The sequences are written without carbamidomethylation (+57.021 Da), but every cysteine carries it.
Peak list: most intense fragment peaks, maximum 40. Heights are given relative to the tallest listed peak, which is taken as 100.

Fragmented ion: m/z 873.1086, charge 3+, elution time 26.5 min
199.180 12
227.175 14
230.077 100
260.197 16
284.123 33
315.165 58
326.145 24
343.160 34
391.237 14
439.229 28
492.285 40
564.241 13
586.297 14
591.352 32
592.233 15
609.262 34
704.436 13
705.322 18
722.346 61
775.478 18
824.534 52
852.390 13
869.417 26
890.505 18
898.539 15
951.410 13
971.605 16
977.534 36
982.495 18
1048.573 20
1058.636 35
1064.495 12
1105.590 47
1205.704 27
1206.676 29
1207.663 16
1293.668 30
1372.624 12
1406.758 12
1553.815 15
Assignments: 260.197 [y2+] | 391.237 [y3+] | 492.285 [y4+] | 591.352 [y5+] | 704.436 [y6+] | 775.478 [y7+] | 890.505 [y8+] | 977.534 [y9+] | 1048.573 [y10+] | 1105.590 [y11+] | 1293.668 [y13+] | 1406.758 [y14+] | 1553.815 [y15+] | 230.077 [b3+] | 343.160 [b4+] | 951.410 [b10+] | 1064.495 [b11+] | 705.322 [b8-H2O+] | 315.165 [a4+] | 284.123 [int PAD] | 326.145 [int PNN] | 439.229 [int PNNI] | 586.297 [int PNNIF] | 609.262 [int PADPNN]
Candidate: DGGIPADPNNIFLSTGASDAIVTMLK
ID confidence: 99%
Close rivals: none
Modified residues: none; Molecular formula: C114H185N29O39S; Error: -2.5 ppm; Share of listed intensity explained: 64%; Backbone bonds with an ion: 16 of 25; From protein: Alanine aminotransferase 1 (Gpt, Q8QZR5); Location: 144-169; Neutral mass: 2616.304 Da

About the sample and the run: The sample originates from Mus musculus. The sample: strain: C57BL/6; material: liver; health: healthy adult male; extract: tryptic and Lys-C peptides. Proteins were proteolysed with trypsin. Run on Q Exactive.